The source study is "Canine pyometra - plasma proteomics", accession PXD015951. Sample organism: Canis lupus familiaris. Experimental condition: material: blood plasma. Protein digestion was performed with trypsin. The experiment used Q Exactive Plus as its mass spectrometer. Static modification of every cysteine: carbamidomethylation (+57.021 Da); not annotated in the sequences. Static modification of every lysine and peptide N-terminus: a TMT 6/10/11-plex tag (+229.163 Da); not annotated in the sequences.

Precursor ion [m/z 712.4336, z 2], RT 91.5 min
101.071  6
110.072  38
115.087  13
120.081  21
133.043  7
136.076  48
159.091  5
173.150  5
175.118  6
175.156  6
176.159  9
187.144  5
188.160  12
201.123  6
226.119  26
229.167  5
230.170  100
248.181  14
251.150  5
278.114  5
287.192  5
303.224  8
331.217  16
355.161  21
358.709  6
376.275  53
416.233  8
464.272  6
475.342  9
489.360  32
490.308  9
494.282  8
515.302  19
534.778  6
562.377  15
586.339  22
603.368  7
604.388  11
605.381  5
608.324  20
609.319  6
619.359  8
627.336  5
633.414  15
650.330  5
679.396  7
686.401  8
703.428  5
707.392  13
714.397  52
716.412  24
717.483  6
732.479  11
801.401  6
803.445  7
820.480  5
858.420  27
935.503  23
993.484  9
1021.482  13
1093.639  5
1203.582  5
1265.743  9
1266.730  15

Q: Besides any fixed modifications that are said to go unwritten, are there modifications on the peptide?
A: The answer is no.

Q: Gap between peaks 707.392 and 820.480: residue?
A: A difference of 113.088 is observed; it matches leucine or isoleucine (L/I), residue mass 113.084.

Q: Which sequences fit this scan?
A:
1) TYNVLDLK [99%]

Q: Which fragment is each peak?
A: 136.076 (imm(Y)), 230.170 (tag ion), 303.224 (a1), 331.217 (b1), 376.275 (y1), 489.360 (y2), 494.282 (b2), 604.388 (y3), 608.324 (b3), 679.396 (a4), 703.428 (precursor-18(2+)), 707.392 (b4), 803.445 (b5-17), 820.480 (b5), 935.503 (b6), 1093.639 (y7)

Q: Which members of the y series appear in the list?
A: y1, y2, y3 and y7.